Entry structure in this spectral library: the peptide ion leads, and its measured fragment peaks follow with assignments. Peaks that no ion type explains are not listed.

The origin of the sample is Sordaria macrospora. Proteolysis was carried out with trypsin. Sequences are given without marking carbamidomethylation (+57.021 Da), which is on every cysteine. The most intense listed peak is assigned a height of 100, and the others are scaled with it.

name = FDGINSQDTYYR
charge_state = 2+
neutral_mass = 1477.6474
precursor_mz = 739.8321
143.118 (24.0) = int. GI-CO
171.112 (4.8) = int. GI
175.119 (13.8) = y1
202.082 (4.2) = int. NS
216.099 (1.3) = int. SQ
228.133 (1.2) = int. IN
235.108 (12.9) = a2
263.103 (32.4) = b2
285.157 (1.5) = int. GIN
286.139 (4.7) = int. DGI
302.110 (1.5) = b3-H2O
320.124 (69.1) = b3
321.156 (1.5) = y2-NH3
338.182 (11.9) = y2
405.213 (23.3) = a4
433.207 (4.1) = b4
484.216 (2.9) = y3-NH3
501.244 (12.9) = y3
602.293 (31.8) = y4
717.321 (32.6) = y5
828.346 (7.9) = y6-NH3
845.376 (25.9) = y6
914.397 (4.4) = y7-H2O
932.413 (53.7) = y7
1028.448 (8.5) = y8-H2O
1029.428 (17.4) = y8-NH3
1046.452 (100.0) = y8
1159.522 (6.6) = y9
1199.516 (2.2) = y10-NH3
1216.554 (20.6) = y10
1331.575 (6.5) = y11
Estimated confidence: almost certain, 99%

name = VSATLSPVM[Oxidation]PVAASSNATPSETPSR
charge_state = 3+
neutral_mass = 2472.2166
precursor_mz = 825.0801
187.108 (3.5) = b2
197.129 (7.1) = int. PV
240.133 (4.2) = b3-H2O
242.113 (5.5) = int. SAT-H2O
260.124 (3.3) = int. SAT
268.165 (6.2) = int. PVA
284.160 (2.5) = int. SPV
339.203 (2.6) = int. PVAA
341.181 (5.2) = b4-H2O
342.178 (2.2) = y3-NH3
344.164 (18.0) = int. PVM[Oxidation]
359.201 (13.0) = y3
373.208 (4.5) = int. SATL
431.194 (8.2) = int. SPVM[Oxidation]
442.233 (2.9) = y4-H2O
444.284 (2.3) = a5
454.266 (4.9) = b5-H2O
460.250 (13.0) = y4
472.279 (4.0) = b5
540.285 (3.7) = int. PVM[Oxidation]PV
541.296 (7.6) = b6-H2O
559.309 (3.8) = b6
589.295 (2.8) = y5
611.322 (3.9) = int. PVM[Oxidation]PVA
676.325 (8.0) = y6
773.379 (100.0) = y7
786.378 (2.5) = y16^2
857.410 (2.2) = y8-NH3
874.427 (28.5) = y8
884.456 (7.4) = b9-H2O
902.457 (6.9) = b9
945.458 (10.9) = y9
1041.506 (5.8) = y10-H2O
1059.503 (10.0) = y10
1128.522 (2.5) = y11-H2O
1146.542 (7.2) = y11
1216.538 (3.4) = y12-NH3
1233.572 (8.9) = y12
1287.579 (3.0) = y13-NH3
1304.611 (3.6) = y13
1358.632 (4.7) = y14-NH3
1375.643 (10.0) = y14
1554.741 (8.3) = y16-NH3
1571.774 (3.6) = y16
Estimated confidence: almost certain, 99%